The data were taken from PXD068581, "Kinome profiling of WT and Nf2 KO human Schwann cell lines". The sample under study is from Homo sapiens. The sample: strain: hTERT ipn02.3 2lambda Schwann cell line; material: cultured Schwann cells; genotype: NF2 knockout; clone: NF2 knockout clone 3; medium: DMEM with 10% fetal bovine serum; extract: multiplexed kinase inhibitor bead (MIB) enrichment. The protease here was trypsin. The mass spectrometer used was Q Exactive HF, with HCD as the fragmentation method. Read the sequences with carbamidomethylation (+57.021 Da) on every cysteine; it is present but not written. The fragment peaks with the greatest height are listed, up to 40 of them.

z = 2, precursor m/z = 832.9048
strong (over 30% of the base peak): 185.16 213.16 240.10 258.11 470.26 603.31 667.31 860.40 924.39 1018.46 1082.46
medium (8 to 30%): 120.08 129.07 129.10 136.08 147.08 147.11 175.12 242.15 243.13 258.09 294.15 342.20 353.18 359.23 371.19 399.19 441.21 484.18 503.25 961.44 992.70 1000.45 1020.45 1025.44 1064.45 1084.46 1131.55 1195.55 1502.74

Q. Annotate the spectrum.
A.
120.08	F immonium
129.10	y1-H2O
147.11	y1
185.16	a2
213.16	b2
240.10	internal EQ-H2O
242.15	internal QL
243.13	internal IE
258.09	internal PC
258.11	internal EQ
294.15	y2
342.20	b3
353.18	internal IEQ-H2O
371.19	internal IEQ
441.21	y3
470.26	b4
484.18	internal PCPE
603.31	y5-CH4SO
667.31	y5
860.40	y7-CH4SO
924.39	y7
961.44	y8-CH4SO
1018.46	y9-CH4SO
1025.44	y8
1064.45	y9-H2O
1082.46	y9
1131.55	y10-CH4SO
1195.55	y10

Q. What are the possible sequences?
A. VIEQLGTPCPEFM(ox)K
Probability: 99%

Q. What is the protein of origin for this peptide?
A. Mitogen-activated protein kinase 8 (MAPK8, P45983), residues 237 to 250 (shared; other genes: 1).

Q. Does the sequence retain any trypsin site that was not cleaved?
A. Zero missed sites.

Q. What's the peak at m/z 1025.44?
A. The m/z 1025.44 peak is y8, meaning the last 8 residues (TPCPEFMK), charge 1+.

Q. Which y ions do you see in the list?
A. y1, y2, y3, y5, y7, y8, y9 and y10.